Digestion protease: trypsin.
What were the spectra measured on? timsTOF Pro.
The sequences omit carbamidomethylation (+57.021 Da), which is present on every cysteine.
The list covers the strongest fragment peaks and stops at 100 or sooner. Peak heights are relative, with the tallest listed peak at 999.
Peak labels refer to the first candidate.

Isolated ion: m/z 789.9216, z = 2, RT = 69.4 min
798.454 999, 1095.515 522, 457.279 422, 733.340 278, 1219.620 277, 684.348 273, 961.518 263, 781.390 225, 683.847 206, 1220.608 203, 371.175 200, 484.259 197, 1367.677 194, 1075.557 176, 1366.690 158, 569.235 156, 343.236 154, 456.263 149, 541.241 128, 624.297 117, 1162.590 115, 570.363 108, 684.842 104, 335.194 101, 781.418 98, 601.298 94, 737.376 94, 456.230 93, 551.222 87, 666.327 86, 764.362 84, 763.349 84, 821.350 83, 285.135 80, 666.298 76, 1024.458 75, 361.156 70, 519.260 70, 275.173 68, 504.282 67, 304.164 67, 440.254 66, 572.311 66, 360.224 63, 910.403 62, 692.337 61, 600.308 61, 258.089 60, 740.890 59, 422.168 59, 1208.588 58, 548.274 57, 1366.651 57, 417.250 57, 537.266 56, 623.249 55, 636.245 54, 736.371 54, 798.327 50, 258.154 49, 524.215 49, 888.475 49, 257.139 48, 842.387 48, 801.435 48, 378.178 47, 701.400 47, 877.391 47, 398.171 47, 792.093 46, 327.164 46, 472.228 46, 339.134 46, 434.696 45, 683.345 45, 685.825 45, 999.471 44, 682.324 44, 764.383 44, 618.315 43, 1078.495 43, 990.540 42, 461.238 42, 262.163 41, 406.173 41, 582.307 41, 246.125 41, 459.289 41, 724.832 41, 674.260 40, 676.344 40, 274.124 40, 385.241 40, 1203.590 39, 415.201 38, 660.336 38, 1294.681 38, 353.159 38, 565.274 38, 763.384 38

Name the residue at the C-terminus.
Lysine (K).

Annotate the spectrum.
mz,ion
343.236,y3
457.279,y4
570.363,y5
701.400,y6
798.454,y7
961.518,y8
1075.557,y9
1162.590,y10
1219.620,y11
1366.690,y12
683.847,y12²⁺
360.224,b3
417.250,b4
504.282,b5
618.315,b6
781.390,b7
440.254,y4-NH3
600.308,b6-H2O
601.298,b6-NH3
763.384,b7-H2O
764.362,b7-NH3
781.418,p-NH3²⁺
406.173,internal FGSN
422.168,internal GSNY
456.230,internal PMIN
684.348,y12²⁺ iso1

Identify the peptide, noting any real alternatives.
VLFGSNYPMINPVK (0.99)

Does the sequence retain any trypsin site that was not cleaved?
No.

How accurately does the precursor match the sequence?
Against the calculated m/z of 789.9211, the error is +0.7 ppm.